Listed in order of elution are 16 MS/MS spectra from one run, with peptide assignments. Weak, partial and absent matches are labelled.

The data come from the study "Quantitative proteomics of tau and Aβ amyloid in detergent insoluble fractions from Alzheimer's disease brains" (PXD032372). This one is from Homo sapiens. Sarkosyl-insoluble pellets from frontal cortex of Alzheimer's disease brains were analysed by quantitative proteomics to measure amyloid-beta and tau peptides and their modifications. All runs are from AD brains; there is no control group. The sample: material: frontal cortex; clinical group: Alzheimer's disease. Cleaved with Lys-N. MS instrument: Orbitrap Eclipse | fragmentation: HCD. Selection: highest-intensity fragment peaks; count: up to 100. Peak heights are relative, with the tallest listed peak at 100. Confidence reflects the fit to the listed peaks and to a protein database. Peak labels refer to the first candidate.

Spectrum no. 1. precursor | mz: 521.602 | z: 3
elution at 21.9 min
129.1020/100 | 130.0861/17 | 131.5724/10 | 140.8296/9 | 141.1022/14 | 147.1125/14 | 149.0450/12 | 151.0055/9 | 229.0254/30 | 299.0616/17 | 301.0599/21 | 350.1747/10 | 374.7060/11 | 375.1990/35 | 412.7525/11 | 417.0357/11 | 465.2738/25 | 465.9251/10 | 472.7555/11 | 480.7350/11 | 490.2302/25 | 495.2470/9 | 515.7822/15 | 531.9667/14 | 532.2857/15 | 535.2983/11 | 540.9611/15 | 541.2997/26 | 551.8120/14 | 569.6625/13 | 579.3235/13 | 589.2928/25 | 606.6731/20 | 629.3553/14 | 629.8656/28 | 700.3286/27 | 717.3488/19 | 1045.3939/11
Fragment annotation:
350.17 → y6-H2O++
375.20 → y3+
490.23 → y4+
589.29 → y5+
700.33 → y6-NH3+
717.35 → y6+
Assignment: KRM[Oxidation]IETAQVDERA (0.90)
Mods: oxidation on M3
Intensity explained: 20%
Protein: Ras-related protein Rab-21 (RAB21, Q9UL25)
Protein's organism: Homo sapiens

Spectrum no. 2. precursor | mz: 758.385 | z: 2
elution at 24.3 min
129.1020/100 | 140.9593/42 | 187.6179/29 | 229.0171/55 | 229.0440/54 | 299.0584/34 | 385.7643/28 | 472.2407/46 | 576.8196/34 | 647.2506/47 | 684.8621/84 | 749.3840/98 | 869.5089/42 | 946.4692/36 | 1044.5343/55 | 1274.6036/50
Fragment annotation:
472.24 → b4+
576.82 → b10++
647.25 → y6+
684.86 → b12++
749.38 → precursor-H2O++
869.51 → b7+
1044.53 → y9+
1274.60 → y11+
Assignment: KIDDIRKPGESEE (0.90)
Mods: none
Intensity explained: 55%
Protein: T-complex protein 1 subunit epsilon (CCT5, P48643)
Protein's organism: Homo sapiens

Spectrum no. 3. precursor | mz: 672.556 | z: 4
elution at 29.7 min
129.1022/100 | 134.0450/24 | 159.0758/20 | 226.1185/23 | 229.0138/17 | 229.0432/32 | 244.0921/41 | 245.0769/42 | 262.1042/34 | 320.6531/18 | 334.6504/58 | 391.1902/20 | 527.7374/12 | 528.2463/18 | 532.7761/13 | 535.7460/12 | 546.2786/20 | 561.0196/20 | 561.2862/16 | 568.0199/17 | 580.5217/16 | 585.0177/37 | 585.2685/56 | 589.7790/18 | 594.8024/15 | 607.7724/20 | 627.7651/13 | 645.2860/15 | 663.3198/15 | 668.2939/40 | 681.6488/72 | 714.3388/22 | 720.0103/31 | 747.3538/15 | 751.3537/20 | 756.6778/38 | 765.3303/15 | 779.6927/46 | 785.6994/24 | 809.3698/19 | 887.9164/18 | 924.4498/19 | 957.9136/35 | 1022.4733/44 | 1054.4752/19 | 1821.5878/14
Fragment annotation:
134.05 → y1+
244.09 → y2-H2O+
245.08 → y2-NH3+
262.10 → y2+
334.65 → b7++
391.19 → b8++
527.74 → b11++
535.75 → y10++
645.29 → y6+
668.29 → b7+
681.65 → b19+++
756.68 → b21+++
785.70 → b22+++
809.37 → b15++
1054.48 → b11+
Assignment: KC[Carbamidomethyl]GGAGHIASDC[Carbamidomethyl]KFQRPGDPQSAQD (0.90)
Mods: carbamidomethylation on C2 and carbamidomethylation on C12
Intensity explained: 37%
Protein: Splicing factor 1 (SF1, Q15637)
Protein's organism: Homo sapiens

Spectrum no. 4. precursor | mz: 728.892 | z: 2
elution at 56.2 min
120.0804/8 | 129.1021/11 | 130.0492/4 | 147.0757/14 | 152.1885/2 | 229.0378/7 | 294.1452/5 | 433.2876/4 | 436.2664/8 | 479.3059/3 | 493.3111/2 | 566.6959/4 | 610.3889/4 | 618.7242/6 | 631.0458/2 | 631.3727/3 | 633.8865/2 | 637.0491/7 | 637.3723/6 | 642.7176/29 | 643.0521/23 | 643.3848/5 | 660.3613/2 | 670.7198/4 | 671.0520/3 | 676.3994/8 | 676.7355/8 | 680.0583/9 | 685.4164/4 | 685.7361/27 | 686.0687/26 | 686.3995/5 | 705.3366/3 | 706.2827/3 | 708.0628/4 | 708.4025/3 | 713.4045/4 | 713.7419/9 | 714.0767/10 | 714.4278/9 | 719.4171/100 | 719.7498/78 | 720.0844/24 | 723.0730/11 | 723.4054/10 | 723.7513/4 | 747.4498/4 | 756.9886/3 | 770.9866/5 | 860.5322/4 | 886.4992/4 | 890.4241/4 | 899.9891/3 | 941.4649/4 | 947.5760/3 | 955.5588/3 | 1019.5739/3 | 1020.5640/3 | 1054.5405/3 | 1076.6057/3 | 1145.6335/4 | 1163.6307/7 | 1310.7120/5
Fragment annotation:
120.08 → immonium F
130.05 → y1-NH3+
147.08 → y1+
294.15 → y2+
436.27 → b4+
747.45 → b7+
860.53 → b8+
947.58 → b9+
1076.61 → b10+
1145.63 → b11-H2O+
1163.63 → b11+
1310.71 → b12+
Assignment: KGIHPTIISESFQ (0.90)
Mods: none
Intensity explained: 12%
Protein: T-complex protein 1 subunit delta (CCT4, P50991)
Protein's organism: Homo sapiens

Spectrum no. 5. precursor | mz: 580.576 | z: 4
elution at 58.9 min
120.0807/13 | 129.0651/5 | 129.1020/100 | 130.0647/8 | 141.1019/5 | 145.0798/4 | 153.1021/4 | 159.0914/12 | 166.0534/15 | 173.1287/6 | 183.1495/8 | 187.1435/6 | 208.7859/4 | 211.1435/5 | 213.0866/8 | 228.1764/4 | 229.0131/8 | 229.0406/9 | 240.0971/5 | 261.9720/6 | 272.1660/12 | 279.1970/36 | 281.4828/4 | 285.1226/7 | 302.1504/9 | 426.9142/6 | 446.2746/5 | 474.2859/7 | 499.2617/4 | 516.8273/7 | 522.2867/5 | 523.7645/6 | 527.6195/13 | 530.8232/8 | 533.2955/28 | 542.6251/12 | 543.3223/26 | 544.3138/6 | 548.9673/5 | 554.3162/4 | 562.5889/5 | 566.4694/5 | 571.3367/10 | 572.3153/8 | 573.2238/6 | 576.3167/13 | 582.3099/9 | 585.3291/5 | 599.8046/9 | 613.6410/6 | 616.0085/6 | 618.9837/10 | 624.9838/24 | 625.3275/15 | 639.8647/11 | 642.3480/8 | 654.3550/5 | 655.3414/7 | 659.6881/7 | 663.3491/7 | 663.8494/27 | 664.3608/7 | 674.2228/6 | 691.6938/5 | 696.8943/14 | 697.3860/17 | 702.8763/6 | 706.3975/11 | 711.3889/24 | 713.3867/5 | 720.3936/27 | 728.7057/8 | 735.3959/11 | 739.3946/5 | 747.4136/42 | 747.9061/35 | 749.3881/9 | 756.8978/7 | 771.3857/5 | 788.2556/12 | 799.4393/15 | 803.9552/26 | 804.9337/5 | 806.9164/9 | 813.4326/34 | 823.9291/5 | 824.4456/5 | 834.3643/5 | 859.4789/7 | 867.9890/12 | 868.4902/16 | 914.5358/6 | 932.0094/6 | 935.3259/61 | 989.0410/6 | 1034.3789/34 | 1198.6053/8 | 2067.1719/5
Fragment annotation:
272.17 → y5++
426.91 → y11+++
446.27 → y4+
543.32 → y5+
571.34 → y10++
576.32 → precursor-NH3++++
585.33 → b5+
639.86 → y11++
659.69 → y17+++
696.89 → y12++
697.39 → y18+++
713.39 → b6+
747.41 → y13++
803.96 → y14++
823.93 → b14-NH3++
859.48 → y15-NH3++
867.99 → y15++
868.49 → y15++ iso1
932.01 → y16++
989.04 → y17++
Assignment: KTLNQQLTNHIRESLPALRS (0.99)
Mods: none
Intensity explained: 21%
Protein: Dynamin-2 (DNM2, P50570)
Protein's organism: Homo sapiens

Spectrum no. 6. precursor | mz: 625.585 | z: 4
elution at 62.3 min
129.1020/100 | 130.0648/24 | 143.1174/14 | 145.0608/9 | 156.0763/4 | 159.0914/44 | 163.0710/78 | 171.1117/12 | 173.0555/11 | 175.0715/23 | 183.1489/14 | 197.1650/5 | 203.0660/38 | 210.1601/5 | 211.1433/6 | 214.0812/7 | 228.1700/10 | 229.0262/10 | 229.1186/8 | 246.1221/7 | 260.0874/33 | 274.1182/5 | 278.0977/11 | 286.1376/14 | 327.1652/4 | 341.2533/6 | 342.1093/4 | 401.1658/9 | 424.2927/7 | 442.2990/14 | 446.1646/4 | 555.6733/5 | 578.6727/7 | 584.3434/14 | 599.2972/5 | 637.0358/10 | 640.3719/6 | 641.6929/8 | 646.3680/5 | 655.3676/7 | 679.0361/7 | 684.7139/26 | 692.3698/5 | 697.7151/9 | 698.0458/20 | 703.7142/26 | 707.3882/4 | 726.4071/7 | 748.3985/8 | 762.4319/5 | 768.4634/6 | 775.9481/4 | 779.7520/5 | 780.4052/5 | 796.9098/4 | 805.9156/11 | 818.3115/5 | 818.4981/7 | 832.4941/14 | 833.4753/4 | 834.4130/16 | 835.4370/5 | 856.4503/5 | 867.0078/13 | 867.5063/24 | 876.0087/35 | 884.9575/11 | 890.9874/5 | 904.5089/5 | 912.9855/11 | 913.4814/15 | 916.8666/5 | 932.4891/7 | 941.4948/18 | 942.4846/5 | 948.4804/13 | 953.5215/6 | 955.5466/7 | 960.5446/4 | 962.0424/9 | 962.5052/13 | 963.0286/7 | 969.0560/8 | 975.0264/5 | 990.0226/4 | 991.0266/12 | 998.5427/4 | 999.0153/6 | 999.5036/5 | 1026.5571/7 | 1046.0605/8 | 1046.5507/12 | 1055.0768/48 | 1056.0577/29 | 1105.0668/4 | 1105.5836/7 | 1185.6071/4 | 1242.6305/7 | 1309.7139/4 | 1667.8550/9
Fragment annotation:
145.06 → y2-H2O+
159.09 → immonium W
163.07 → y2+
210.16 → b2-H2O+
211.14 → b2-NH3+
228.17 → b2+
260.09 → y3-H2O+
278.10 → y3+
286.14 → int(PTS)
327.17 → int(PTQ)
341.25 → b3+
401.17 → int(DGLD)
424.29 → b4-H2O+
442.30 → b4+
446.16 → int(SWDG)
584.34 → b16+++
646.37 → b17+++
684.71 → b18+++
703.71 → b19+++
768.46 → b7+
775.95 → b14++
779.75 → b21+++
832.49 → b15++
867.01 → b16-H2O++
867.51 → b16-NH3++
876.01 → b16++
960.54 → b17-NH3++
969.06 → b17++
1026.56 → b18++
1046.06 → b19-H2O++
1046.55 → b19-NH3++
1055.08 → b19++
Assignment: KVLTPTQVKNRPTSISWDGLDSG (0.99)
Mods: none
Intensity explained: 42%
Protein: Phosphatidylethanolamine-binding protein 1 (PEBP1, P30086)
Protein's organism: Homo sapiens

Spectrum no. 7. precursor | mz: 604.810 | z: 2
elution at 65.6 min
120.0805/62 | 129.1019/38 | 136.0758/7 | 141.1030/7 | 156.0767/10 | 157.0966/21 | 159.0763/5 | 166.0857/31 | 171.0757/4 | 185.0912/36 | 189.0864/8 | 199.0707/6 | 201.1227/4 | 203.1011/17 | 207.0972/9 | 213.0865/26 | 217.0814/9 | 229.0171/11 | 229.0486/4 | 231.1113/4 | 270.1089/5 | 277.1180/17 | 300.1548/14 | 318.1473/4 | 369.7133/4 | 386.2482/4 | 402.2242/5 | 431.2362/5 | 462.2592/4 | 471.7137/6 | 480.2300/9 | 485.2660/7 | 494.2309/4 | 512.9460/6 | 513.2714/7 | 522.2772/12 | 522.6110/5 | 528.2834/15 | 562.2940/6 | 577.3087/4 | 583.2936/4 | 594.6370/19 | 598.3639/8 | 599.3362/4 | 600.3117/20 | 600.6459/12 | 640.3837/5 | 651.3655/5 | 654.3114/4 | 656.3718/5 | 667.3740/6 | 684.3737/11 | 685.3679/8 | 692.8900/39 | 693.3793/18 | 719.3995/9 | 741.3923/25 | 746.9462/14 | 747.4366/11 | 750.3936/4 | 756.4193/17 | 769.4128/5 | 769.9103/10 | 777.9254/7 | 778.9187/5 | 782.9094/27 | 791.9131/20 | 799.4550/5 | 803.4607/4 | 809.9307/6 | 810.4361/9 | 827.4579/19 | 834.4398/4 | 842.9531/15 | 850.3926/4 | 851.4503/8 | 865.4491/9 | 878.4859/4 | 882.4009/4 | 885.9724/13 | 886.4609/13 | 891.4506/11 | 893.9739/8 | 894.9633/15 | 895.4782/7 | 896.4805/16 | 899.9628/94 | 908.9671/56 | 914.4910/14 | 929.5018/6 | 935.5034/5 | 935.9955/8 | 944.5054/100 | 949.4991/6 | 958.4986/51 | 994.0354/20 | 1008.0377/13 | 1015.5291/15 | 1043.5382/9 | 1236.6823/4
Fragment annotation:
120.08 → immonium F
166.09 → y1+
277.12 → y2-H2O+
369.71 → b8-H2O++
485.27 → b5+
513.27 → b11-H2O++
522.28 → b11++
598.36 → b6+
667.37 → b7-H2O+
756.42 → b8+
810.44 → b9-NH3+
827.46 → b9+
896.48 → b10-H2O+
914.49 → b10+
1043.54 → b11+
Assignment: KGLGEISAASEF (0.99)
Mods: none
Intensity explained: 18%
Protein: Neural cell adhesion molecule 1 (NCAM1, P13591)
Protein's organism: Homo sapiens

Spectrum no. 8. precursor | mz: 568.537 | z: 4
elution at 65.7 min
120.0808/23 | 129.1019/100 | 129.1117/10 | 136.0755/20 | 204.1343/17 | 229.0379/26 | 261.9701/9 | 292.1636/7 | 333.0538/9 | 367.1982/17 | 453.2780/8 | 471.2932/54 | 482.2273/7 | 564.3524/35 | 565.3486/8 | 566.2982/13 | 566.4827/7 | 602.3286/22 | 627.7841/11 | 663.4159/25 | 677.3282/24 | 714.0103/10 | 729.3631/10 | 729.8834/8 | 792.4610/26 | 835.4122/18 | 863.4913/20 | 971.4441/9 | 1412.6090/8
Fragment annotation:
120.08 → immonium F
136.08 → immonium Y
204.13 → y2+
367.20 → y3+
453.28 → b5-H2O+
471.29 → b5+
482.23 → y4+
602.33 → b6+
729.36 → y13++
835.41 → y15++
Assignment: KATAVMPDGQFKDISLSDYKG (0.90)
Mods: none
Intensity explained: 35%
Protein: Peroxiredoxin-1 (PRDX1, Q06830)
Protein's organism: Homo sapiens

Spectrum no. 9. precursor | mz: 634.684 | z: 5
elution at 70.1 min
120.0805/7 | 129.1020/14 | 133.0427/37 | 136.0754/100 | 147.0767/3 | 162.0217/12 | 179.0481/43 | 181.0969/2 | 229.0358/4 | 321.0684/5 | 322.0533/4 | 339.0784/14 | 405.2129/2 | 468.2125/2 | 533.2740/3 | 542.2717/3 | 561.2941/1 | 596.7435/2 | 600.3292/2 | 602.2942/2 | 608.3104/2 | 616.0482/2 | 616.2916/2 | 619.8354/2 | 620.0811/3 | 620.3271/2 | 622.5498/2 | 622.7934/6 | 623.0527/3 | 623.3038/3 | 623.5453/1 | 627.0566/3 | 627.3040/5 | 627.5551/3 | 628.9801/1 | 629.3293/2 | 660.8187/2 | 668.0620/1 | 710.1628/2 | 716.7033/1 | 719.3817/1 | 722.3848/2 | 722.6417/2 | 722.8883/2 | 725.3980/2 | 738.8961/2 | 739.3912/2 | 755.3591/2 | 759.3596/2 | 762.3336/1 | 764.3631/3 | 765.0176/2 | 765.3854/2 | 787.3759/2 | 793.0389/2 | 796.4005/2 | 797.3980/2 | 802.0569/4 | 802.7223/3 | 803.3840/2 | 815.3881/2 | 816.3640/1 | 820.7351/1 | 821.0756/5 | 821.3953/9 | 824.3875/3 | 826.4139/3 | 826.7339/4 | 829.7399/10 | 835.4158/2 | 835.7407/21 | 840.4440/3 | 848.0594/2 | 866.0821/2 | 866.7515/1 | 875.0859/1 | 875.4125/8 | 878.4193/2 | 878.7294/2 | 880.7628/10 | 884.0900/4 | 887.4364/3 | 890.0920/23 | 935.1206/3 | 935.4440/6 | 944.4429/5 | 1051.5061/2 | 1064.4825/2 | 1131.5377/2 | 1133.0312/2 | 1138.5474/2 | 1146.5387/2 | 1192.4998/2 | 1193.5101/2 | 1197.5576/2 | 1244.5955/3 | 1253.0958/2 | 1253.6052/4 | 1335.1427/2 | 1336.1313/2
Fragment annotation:
120.08 → immonium F
133.04 → immonium C(cam)
136.08 → immonium Y
179.05 → y1+
321.07 → y2-H2O+
339.08 → y2+
405.21 → b3+
542.27 → b4+
596.74 → b9++
764.36 → b18+++
802.06 → b19+++
816.36 → b13-H2O++
835.74 → b20+++
890.09 → b21+++
944.44 → b22+++
1192.50 → b9+
1193.51 → b9+ iso1
1244.60 → b20-NH3++
1253.10 → b20++
1253.61 → b20++ iso1
Assignment: KFEHC[Carbamidomethyl]NFNDVTTRLRENELTYYC[Carbamidomethyl]C[Carbamidomethyl] (0.90)
Mods: carbamidomethylation on C5, carbamidomethylation on C23 and carbamidomethylation on C24
Intensity explained: 55%
Protein: CD59 glycoprotein (CD59, P13987)
Protein's organism: Homo sapiens

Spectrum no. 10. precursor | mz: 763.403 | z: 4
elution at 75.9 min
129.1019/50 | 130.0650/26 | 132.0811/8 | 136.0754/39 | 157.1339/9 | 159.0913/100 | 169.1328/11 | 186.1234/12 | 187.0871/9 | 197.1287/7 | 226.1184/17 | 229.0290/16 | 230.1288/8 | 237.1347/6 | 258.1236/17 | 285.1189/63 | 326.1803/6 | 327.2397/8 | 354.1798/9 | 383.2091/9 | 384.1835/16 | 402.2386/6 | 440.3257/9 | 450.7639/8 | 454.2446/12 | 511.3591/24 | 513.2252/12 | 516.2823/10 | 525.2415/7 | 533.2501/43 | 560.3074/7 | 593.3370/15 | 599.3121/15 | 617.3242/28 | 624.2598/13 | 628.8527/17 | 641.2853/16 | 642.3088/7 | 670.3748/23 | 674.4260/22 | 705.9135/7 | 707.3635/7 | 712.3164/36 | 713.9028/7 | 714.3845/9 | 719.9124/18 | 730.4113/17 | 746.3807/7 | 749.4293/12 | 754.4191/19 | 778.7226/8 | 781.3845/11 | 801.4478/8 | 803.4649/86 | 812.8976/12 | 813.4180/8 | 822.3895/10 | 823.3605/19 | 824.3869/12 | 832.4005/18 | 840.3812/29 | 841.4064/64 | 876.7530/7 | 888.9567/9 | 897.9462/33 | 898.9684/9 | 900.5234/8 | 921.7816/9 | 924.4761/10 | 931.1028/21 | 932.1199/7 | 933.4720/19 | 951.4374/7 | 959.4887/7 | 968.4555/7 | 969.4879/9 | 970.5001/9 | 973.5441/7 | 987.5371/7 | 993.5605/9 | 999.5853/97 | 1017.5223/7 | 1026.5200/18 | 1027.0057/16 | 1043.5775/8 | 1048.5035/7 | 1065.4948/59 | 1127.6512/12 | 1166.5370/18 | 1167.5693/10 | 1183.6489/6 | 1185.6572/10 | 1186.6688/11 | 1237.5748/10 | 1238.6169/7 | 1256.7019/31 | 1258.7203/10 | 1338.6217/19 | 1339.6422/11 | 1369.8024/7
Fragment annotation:
136.08 → immonium Y
159.09 → immonium W
169.13 → int(PV-CO)
186.12 → int(GK)
197.13 → int(PV)
226.12 → int(PQ)
230.13 → int(WA-CO)
237.13 → int(VH)
258.12 → int(WA)
285.12 → y2+
327.24 → b3+
383.21 → int(PVW)
384.18 → y3+
402.24 → b7++
440.33 → b4+
450.76 → b8++
454.24 → int(PVWA)
511.36 → b5+
513.23 → y4+
533.25 → y9++
593.34 → b10++
624.26 → y5-NH3+
628.85 → b11++
641.29 → y5+
674.43 → b6+
712.32 → y6+
713.90 → b13++
803.46 → b7+
812.90 → y15++
822.39 → y7-H2O+
823.36 → y7-NH3+
832.40 → y16-H2O++
840.38 → y7+
841.41 → y16++
888.96 → y17-H2O++
897.95 → y17++
900.52 → b8+
924.48 → y18-H2O++
933.47 → y18++
968.46 → y8+
993.56 → b19++
999.59 → b9+
1017.52 → y19-H2O++
1026.52 → y19++
1065.49 → y9+
1166.54 → y10+
1185.66 → b10+
1186.67 → b10+ iso1
1237.57 → y11+
1256.70 → b11+
1338.62 → y12+
1369.80 → b12+
Assignment: KVVLAYEPVWAIGTGKTATPQQAQEVHE (0.99)
Mods: none
Intensity explained: 68%
Protein: Triosephosphate isomerase (TPI1, P60174)
Protein's organism: Homo sapiens

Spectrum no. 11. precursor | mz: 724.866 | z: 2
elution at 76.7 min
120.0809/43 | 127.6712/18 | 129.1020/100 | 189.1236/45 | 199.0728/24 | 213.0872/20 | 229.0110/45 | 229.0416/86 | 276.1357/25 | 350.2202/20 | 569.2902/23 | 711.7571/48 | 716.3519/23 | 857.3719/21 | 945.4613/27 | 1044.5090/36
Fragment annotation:
120.08 → immonium F
189.12 → y2+
569.29 → b5+
716.35 → b6+
945.46 → b8+
Assignment: KDPEVFQTVSEGL (0.90)
Mods: none
Intensity explained: 27%
Protein: EH domain-containing protein 3 (EHD3, Q9NZN3)
Protein's organism: Homo sapiens

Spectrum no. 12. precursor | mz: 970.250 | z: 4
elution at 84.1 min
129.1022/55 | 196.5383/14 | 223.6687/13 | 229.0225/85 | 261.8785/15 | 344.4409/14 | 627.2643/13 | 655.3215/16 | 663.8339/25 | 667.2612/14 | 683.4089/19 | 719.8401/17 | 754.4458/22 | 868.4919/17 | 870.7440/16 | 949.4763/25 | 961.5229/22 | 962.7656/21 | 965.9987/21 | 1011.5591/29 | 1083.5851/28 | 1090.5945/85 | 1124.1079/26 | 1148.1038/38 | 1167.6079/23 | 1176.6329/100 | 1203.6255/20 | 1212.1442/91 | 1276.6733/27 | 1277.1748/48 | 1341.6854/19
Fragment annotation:
655.32 → b12-NH3++
663.83 → b12++
683.41 → b6+
719.84 → b13-NH3++
754.45 → b7+
868.49 → b8+
966.00 → precursor-NH3++++
1011.56 → y19++
1083.59 → b10+
1090.59 → y21++
1148.10 → y22++
1167.61 → y23-H2O++
1176.63 → y23++
1203.63 → y24-NH3++
1212.14 → y24++
1276.67 → y25++
1277.17 → y25++ iso1
Assignment: KLVQDVANNTNEEAGDGTTTATVLARSIAKEGFEKIS (0.90)
Mods: none
Intensity explained: 64%
Protein: 60 kDa heat shock protein, mitochondrial (HSPD1, P10809)
Protein's organism: Homo sapiens

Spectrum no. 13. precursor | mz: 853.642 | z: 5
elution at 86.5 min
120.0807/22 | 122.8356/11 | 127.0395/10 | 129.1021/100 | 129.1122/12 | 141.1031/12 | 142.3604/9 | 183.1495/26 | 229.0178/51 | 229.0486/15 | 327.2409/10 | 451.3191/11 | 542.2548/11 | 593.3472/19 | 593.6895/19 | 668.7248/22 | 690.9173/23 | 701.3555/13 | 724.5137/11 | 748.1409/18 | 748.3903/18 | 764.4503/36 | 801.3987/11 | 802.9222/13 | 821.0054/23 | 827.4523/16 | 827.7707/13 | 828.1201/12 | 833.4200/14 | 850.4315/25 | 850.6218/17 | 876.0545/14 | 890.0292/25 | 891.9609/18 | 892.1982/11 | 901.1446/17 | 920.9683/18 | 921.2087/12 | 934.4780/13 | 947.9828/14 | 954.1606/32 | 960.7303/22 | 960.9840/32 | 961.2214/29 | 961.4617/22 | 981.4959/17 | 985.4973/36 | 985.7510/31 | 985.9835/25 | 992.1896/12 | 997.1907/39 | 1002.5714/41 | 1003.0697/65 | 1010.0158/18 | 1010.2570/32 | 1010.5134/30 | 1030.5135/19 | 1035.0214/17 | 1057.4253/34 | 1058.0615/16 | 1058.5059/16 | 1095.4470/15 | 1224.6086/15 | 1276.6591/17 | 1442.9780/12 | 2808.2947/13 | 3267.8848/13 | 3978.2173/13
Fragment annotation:
120.08 → immonium F
129.11 → immonium R
327.24 → b3+
593.35 → y16+++
668.72 → y18+++
690.92 → y13++
701.36 → b6+
764.45 → y14++
821.01 → y15++
827.45 → y23+++
954.16 → y26+++
1002.57 → y18++
1003.07 → y18++ iso1
1030.51 → b10+
1276.66 → b12+
Assignment: KVVVC[Carbamidomethyl]DNGTGFVKC[Carbamidomethyl]GYAGSNFPEHIFPALVGRPIIRSTT (0.90)
Mods: carbamidomethylation on C5 and carbamidomethylation on C14
Intensity explained: 25%
Protein: Actin-related protein 2 (ACTR2, P61160)
Protein's organism: Homo sapiens

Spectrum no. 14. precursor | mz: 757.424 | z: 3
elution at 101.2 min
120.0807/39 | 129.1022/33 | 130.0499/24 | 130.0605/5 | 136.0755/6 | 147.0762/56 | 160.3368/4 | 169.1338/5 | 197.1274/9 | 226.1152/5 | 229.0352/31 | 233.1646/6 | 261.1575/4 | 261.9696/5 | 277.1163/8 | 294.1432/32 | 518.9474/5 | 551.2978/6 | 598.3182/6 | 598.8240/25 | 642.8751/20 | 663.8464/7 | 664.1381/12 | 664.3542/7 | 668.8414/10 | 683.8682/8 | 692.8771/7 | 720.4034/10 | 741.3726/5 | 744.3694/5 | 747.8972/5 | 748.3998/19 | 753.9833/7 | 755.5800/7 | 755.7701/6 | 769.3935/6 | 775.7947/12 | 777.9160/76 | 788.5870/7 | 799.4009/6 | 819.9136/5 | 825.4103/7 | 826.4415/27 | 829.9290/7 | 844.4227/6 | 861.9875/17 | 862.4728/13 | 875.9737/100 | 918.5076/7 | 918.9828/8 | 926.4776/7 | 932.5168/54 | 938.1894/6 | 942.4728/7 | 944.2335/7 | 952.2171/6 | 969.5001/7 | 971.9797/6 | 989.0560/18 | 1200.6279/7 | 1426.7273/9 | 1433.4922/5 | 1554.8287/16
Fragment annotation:
120.08 → immonium F
130.05 → y1-NH3+
147.08 → y1+
169.13 → int(PV-CO)
197.13 → int(PV)
233.16 → int(LF-CO)
261.16 → int(LF)
277.12 → y2-NH3+
294.14 → y2+
720.40 → b13++
769.39 → b14-NH3++
777.92 → b14++
826.44 → b15++
875.97 → b16++
932.52 → b17++
989.06 → b18++
1554.83 → b14+
Assignment: KPEPLFRSVGNTIDPVILFQ (0.90)
Mods: none
Intensity explained: 54%
Protein: Microtubule-associated protein 1B (MAP1B, P46821)
Protein's organism: Homo sapiens

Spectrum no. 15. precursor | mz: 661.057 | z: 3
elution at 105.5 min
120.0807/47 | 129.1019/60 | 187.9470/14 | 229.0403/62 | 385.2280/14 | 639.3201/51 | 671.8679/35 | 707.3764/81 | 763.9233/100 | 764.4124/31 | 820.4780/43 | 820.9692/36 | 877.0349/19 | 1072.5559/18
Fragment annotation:
120.08 → immonium F
671.87 → b13++
707.38 → b14++
763.92 → b15++
820.48 → b16++
Assignment: KGRAQLGVQAFADALLIIP (0.60)

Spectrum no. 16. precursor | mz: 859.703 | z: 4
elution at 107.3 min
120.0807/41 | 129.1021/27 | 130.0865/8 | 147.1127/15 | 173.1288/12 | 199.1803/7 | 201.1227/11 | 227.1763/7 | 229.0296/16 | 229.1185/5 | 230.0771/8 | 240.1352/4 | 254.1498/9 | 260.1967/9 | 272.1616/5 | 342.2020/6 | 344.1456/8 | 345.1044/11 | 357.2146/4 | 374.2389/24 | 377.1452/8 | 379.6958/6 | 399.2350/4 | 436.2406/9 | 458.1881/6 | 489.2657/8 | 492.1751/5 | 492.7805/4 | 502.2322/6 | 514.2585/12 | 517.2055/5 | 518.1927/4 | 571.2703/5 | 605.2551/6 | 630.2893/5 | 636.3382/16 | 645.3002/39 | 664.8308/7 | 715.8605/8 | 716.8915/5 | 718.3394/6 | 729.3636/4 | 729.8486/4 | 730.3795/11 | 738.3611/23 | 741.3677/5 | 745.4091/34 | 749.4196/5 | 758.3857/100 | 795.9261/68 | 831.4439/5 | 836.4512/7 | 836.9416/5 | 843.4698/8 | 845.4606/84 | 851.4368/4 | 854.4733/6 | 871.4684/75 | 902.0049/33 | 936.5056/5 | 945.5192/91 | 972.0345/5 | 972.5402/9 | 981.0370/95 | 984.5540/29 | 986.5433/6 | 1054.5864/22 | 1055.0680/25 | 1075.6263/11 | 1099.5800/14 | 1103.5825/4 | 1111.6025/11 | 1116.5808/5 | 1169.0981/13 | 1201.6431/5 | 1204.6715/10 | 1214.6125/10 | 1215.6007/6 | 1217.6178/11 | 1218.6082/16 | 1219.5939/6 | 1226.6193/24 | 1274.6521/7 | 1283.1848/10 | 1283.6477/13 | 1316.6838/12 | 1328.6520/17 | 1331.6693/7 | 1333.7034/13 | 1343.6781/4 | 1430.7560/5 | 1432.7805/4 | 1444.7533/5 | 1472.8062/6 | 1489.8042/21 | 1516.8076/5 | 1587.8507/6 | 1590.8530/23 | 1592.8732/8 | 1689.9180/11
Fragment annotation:
120.08 → b2-H2O++
129.10 → y1-H2O+
130.09 → y1-NH3+
147.11 → y1+
173.13 → int(SI-CO)
199.18 → int(IL-CO)
201.12 → int(SI)
227.18 → int(IL)
229.12 → int(LD)
230.08 → int(DN)
240.14 → b2-NH3+
254.15 → int(ASI-H2O)
260.20 → y2+
272.16 → int(ASI)
342.20 → int(LLD)
344.15 → int(LDD)
345.10 → int(DDN)
357.21 → y3-NH3+
374.24 → y3+
377.15 → int(DNF)
379.70 → b7++
399.24 → b4+
436.24 → b8++
458.19 → int(LDDN)
489.27 → y4+
492.18 → int(DDNF)
492.78 → b9++
514.26 → b5+
636.34 → y5+
645.30 → b6+
664.83 → b12++
716.89 → y12++
729.36 → b13-H2O++
729.85 → b13-NH3++
738.36 → b13++
741.37 → b7-NH3+
745.41 → y13++
749.42 → y6+
758.39 → b7+
795.93 → y14++
836.45 → y15-H2O++
836.94 → y15-NH3++
843.47 → a8+
845.46 → y15++
871.47 → b8+
902.00 → y16++
936.51 → y17-H2O++
945.52 → y17++
972.03 → y18-H2O++
972.54 → y18-H2O++ iso1
981.04 → y18++
984.55 → b9+
1075.63 → y9+
1099.58 → b10+
1111.60 → y20++
1169.10 → y21++
1204.67 → y10+
1214.61 → b11+
1217.62 → y22-H2O++
1226.62 → y22++
1274.65 → y23-NH3++
1316.68 → y11-NH3+
1328.65 → b12+
1333.70 → y11+
1432.78 → y12+
1489.80 → y13+
1590.85 → y14+
1689.92 → y15+
Assignment: KQAADMILLDDNFASIVTGVEEGRLIFDNLK (0.99)
Mods: none
Intensity explained: 83%